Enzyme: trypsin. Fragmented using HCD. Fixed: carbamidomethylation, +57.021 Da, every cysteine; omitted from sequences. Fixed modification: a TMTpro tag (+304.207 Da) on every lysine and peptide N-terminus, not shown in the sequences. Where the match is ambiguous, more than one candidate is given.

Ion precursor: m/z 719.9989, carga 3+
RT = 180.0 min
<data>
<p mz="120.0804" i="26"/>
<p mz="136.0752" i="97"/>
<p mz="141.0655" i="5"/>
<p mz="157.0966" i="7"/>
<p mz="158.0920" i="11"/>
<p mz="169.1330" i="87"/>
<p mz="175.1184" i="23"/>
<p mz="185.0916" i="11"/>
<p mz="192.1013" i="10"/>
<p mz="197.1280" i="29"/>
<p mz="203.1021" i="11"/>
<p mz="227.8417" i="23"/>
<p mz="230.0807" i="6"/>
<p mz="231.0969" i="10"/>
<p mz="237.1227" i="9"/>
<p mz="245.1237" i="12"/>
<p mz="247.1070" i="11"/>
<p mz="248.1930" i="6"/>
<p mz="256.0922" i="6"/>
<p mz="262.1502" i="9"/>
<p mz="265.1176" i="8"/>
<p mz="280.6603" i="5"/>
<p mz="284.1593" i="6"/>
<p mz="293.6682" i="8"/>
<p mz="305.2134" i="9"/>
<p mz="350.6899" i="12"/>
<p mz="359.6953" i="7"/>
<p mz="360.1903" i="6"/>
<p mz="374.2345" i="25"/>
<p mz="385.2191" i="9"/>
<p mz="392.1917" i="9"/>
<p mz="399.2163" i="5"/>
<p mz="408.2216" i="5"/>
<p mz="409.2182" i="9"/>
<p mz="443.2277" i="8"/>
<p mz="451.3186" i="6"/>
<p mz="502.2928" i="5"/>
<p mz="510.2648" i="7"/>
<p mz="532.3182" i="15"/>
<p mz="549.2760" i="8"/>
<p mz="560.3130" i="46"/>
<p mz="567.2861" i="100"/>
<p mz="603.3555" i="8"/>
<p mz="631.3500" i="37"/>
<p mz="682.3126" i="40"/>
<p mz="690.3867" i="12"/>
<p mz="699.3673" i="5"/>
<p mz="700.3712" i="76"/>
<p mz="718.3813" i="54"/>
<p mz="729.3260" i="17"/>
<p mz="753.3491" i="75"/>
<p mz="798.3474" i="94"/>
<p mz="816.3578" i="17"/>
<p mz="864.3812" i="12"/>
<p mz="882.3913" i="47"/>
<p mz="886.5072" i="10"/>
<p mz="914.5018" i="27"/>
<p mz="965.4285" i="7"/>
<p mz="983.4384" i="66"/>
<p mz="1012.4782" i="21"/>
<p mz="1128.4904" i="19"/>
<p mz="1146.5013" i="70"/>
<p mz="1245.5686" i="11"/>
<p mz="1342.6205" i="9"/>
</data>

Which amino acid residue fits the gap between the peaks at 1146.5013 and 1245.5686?
Observed 99.0673, residue mass 99.0684, matched to valine (V).

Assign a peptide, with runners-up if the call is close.
1. S[+79.9663]WASPVYTEADGTFSR, probability 99%

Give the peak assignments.
y5 at 567.2861; imm. Y at 136.0752; b4-H2O at 798.3474; int. PV-CO at 169.1330; y7 at 753.3491; y10 at 1146.5013; y9 at 983.4384; b4-H3PO4 at 718.3813; y8 at 882.3913; b2-H3PO4 at 560.3130; y6 at 682.3126; b3-H3PO4 at 631.3500; int. PV at 197.1280; b6-H3PO4 at 914.5018; imm. F at 120.0804; y1 at 175.1184; b6 at 1012.4782; y10-H2O at 1128.4904; b3 at 729.3260; b4 at 816.3578; y2-NH3 at 245.1237; y8-H2O at 864.3812; int. YT-H2O at 247.1070; int. TE-CO at 203.1021; int. SP at 185.0916; y1-NH3 at 158.0920; y11 at 1245.5686; int. TE at 231.0969; y12 at 1342.6205; int. YT-CO at 237.1227; y2 at 262.1502; y3 at 409.2182; tag ion at 305.2134; y3-NH3 at 392.1917; y5-H2O at 549.2760; int. YT at 265.1176; int. SP-CO at 157.0966; y9-H2O at 965.4285; y4 at 510.2648; int. SPV at 284.1593; int. PVY at 360.1903